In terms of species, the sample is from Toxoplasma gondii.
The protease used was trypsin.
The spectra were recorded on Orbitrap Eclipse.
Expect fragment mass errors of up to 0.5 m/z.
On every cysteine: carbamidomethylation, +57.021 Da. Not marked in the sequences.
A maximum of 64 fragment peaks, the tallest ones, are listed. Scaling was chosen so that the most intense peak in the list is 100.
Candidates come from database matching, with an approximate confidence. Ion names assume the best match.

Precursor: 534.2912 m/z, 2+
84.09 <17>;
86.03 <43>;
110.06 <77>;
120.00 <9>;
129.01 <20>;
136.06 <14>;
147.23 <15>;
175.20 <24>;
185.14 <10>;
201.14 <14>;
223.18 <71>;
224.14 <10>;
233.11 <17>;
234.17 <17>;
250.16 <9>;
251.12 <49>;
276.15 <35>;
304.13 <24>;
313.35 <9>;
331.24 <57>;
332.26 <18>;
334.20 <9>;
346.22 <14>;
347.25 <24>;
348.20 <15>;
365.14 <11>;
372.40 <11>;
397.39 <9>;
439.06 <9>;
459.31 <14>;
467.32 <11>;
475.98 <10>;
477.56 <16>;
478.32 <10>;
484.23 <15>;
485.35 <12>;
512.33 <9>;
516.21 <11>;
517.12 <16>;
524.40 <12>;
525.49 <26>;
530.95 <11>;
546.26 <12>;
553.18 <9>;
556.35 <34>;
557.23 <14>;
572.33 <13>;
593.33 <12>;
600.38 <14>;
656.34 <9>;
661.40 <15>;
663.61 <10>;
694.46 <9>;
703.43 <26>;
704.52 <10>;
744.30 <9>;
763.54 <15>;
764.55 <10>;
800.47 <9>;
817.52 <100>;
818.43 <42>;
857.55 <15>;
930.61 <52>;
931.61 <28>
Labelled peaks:
175.20 → y_1
459.31 → y_4
556.35 → y_5
703.43 → y_6
817.52 → y_7
930.61 → y_8
251.12 → b_2
365.14 → b_3
512.33 → b_4
800.47 → y_7-NH3
233.11 → b_2-H2O
347.25 → b_3-H2O
223.18 → a_2
525.49 → parent-H2O 2+
86.03 → immonium L/I
120.00 → immonium F
557.23 → y_5 13C
704.52 → y_6 13C
818.43 → y_7 13C
931.61 → y_8 13C
Best hit: HLNFPNGIR
Confidence: 99%
Also possible: none
Elemental formula: C48H74N16O12
Calculated monoisotopic mass: 1066.5672 Da
Precursor mass error: +0.6 ppm
Bonds covered: 6 of 8
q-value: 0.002
Protein match: 2-oxoglutarate dehydrogenase, mitochondrial (TGME49_244200, S8F732)
Location: 1055-1063
Protein's organism: Toxoplasma gondii